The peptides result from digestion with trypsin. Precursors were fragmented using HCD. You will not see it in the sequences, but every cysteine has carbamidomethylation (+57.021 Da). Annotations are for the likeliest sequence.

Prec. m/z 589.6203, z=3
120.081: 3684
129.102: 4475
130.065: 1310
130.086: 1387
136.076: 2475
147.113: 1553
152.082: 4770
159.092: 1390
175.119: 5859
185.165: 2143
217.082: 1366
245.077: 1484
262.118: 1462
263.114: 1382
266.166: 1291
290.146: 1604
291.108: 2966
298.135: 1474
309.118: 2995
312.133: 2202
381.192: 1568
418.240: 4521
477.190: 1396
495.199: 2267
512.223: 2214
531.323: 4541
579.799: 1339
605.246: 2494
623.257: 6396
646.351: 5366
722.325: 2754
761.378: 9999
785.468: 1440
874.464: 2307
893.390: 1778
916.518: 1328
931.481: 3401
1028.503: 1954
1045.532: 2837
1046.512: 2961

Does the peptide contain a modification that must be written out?
Yes. What should be reported: acetylation on the N-terminus.

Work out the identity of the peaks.
y1 +R 175.12, y2 +D 290.15, y3 +K 418.24, y4 +I 531.32, y4^2 266.17, y5 +D 646.35, y6 +D 761.38, y6^2 381.19, y7 +L 874.46, y8 +G 931.48, y9 +N 1045.53, b2 +(ac)-HE 309.12, b3 +W 495.20, b4 +Q 623.26, b4^2 312.13, b5 +V 722.33, b7 +NG 893.39, y9-NH3 1028.50, b2-H2O 291.11, b3-H2O 477.19, b4-H2O 605.25, a1 152.08, immonium W 159.09

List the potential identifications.
(ac)-HEWQVNGLDDIKDR
Confidence: secure

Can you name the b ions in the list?
b2, b3, b4, b5 and b7.

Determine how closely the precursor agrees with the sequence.
Theoretical m/z 589.6201; mass error +0.4 ppm.

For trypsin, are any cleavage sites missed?
The chain stayed uncut after K12, which makes 1.

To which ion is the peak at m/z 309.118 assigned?
m/z 309.118 is labelled b2, which refers to the first 2 residues (HE), charge 1+.